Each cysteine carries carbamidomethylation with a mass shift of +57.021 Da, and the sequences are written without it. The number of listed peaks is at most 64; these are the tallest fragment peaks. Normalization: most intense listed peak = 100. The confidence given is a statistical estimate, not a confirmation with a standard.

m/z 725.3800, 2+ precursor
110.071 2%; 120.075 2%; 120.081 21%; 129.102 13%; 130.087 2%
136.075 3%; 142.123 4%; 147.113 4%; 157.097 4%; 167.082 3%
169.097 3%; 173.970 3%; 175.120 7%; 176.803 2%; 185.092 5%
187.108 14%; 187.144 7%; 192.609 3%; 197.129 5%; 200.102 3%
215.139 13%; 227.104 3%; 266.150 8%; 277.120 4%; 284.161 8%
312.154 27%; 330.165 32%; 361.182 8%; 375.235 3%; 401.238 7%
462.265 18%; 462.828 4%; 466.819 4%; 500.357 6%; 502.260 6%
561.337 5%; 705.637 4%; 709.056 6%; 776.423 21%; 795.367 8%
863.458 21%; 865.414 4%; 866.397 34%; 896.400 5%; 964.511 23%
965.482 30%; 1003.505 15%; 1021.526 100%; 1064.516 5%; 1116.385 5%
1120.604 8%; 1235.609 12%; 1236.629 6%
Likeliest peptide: LTDVGTSSQVSSLR - confident, 99%
Mods: none | Elemental formula: C59H104N18O24 | Monoisotopic mass: 1448.7471 Da | Protein match: Protein FAM221A (FAM221A, A4D161) | Species: Homo sapiens | Observed mass: 1448.745 Da | Order not fixed by the main ion series: L1-T2, S8-Q9, S12-L13
Labelled peaks: 129.10 is int. VG-CO; 157.10 is int. VG; 169.10 is int. VS-H2O; 175.12 is y1+; 187.11 is int. VS; 187.14 is a2+; 197.13 is b2-H2O+; 215.14 is b2+; 312.15 is b3-H2O+; 330.17 is b3+; 375.24 is y3+; 462.27 is y4+; 502.26 is y10-H2O++; 561.34 is y5+; 776.42 is y7+; 863.46 is y8+; 964.51 is y9+; 1003.51 is y10-H2O+; 1021.53 is y10+; 1120.60 is y11+; 1235.61 is y12+

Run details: The sample analysed here came from Homo sapiens. Dissociation method: HCD.